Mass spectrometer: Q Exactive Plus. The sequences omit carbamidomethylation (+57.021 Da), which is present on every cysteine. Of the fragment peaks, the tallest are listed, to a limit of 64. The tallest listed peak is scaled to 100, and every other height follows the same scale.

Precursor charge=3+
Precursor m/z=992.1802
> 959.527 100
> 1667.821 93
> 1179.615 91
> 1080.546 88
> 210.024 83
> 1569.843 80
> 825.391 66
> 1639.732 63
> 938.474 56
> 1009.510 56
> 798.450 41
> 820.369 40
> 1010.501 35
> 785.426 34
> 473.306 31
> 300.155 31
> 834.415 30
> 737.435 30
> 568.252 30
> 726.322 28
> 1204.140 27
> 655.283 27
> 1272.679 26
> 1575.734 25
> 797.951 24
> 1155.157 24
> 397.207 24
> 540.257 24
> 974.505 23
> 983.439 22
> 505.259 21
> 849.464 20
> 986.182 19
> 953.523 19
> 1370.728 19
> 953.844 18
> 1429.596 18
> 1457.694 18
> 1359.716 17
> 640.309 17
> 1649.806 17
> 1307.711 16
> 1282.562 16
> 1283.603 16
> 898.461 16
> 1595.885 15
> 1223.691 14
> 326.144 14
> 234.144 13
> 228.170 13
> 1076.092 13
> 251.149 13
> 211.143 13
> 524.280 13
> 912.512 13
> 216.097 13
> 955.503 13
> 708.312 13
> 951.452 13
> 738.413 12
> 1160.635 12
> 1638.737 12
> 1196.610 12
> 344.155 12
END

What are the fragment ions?
211.143 [internal-PL] | 228.170 [internal-VK] | 300.155 [b(3)] | 473.306 [y(4)] | 505.259 [b(10)++] | 540.257 [a(5)] | 568.252 [b(5)] | 640.309 [y(5)] | 655.283 [b(6)] | 708.312 [b(7)-H2O] | 726.322 [b(7)] | 785.426 [y(15)-H3PO4++] | 825.391 [b(8)] | 834.415 [y(15)++] | 849.464 [y(16)-H3PO4++] | 898.461 [y(16)++] | 912.512 [y(8)-H3PO4] | 938.474 [b(9)] | 959.527 [parent-H3PO4+++] | 974.505 [b(20)-NH3++] | 986.182 [parent-H2O+++] | 1009.510 [b(10)] | 1010.501 [y(8)] | 1080.546 [b(11)] | 1155.157 [y(23)-H3PO4++] | 1160.635 [y(22)++] | 1179.615 [b(12)] | 1204.140 [y(23)++] | 1223.691 [y(24)-H3PO4++] | 1272.679 [y(24)++] | 1307.711 [b(13)] | 1359.716 [y(13)-H3PO4] | 1457.694 [y(13)] | 1569.843 [y(15)-H3PO4] | 1649.806 [y(15)-H2O] | 1667.821 [y(15)]

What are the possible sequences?
AVEMHSAVIAAVKPLSSSSVLQES(ph)PTKK
Match probability: 98%
Other contenders: n/a

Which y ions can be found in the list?
y4, y5, y8, y13, y15, y16, y22, y23 and y24.